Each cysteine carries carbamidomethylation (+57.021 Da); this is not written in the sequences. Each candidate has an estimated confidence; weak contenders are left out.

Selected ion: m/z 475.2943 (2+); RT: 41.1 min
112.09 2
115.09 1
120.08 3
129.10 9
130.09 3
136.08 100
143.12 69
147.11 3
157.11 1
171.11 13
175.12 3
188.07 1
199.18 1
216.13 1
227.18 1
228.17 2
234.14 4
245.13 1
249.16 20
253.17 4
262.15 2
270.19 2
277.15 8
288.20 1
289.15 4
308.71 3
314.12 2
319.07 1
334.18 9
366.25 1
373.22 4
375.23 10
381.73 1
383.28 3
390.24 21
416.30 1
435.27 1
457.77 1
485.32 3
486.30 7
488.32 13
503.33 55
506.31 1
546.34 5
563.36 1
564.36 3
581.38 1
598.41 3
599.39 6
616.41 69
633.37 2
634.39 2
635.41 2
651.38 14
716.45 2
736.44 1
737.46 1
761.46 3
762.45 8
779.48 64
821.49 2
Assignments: 147.11 y1 +K | 234.14 y2 +S | 390.24 y3 +R | 503.33 y4 +L | 616.41 y5 +L | 308.71 y5^2 | 779.48 y6 +Y | 171.11 b2 +GL | 334.18 b3 +Y | 716.45 b6 +LLR | 129.10 y1-H2O | 130.09 y1-NH3 | 216.13 y2-H2O | 373.22 y3-NH3 | 485.32 y4-H2O | 486.30 y4-NH3 | 598.41 y5-H2O | 599.39 y5-NH3 | 761.46 y6-H2O | 762.45 y6-NH3 | 381.73 y6-NH3^2 | 143.12 a2 | 199.18 internal LL-CO | 227.18 internal LL | 249.16 internal LY-CO | 270.19 internal LR | 277.15 internal LY | 383.28 internal LLR | 546.34 internal YLLR | 112.09 immonium R-NH3 | 136.08 immonium Y
Suggested sequence: GLYLLRSK
Certainty: 99%
Elemental formula: C44H76N12O11
Calculated monoisotopic mass: 948.5757 Da
Mass error: -1.7 ppm
Intensity explained: 86%
Observed mass: 948.574 Da

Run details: The peptide ions were fragmented by HCD. Material: synthetic peptides.